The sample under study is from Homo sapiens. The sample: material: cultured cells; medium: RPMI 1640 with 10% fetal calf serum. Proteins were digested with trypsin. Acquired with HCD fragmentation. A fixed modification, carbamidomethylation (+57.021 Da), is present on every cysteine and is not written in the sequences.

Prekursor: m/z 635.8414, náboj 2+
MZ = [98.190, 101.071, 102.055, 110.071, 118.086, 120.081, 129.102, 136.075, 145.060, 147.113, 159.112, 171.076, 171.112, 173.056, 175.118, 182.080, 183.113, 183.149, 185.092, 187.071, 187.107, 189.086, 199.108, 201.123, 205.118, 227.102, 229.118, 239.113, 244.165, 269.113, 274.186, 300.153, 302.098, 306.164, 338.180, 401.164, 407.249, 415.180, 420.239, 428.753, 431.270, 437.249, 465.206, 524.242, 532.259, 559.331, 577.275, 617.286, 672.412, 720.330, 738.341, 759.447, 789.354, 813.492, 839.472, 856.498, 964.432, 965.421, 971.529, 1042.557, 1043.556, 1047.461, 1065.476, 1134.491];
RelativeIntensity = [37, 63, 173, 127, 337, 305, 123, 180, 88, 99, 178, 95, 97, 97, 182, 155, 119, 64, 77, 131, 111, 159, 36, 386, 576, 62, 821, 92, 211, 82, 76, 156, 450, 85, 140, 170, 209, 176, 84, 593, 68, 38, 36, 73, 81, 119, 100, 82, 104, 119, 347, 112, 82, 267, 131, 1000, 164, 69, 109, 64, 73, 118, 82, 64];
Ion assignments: 175.118 (y1+ +R), 274.186 (y2+ +V), 431.270 (y3+ +R[Deamidated]), 559.331 (y4+ +Q), 672.412 (y5+ +L), 759.447 (y6+ +S), 856.498 (y7+ +P), 428.753 (y7++), 971.529 (y8+ +D), 1042.557 (y9+ +A), 229.118 (b2+ +LD), 300.153 (b3+ +A), 415.180 (b4+ +D), 839.472 (y7-NH3+), 420.239 (y7-NH3++), 201.123 (a2+), 302.098 (internal DAD), 101.071 (immonium Q), 1043.556 (y9+ M+1)
Peptide call: LDADPSLQR[Deamidated]VR
Probability: 70%
Other possibilities: LDADPSLQ[Deamidated]RVR, 30%
Protein match: Keratin, type II cytoskeletal 7 (KRT7, P08729)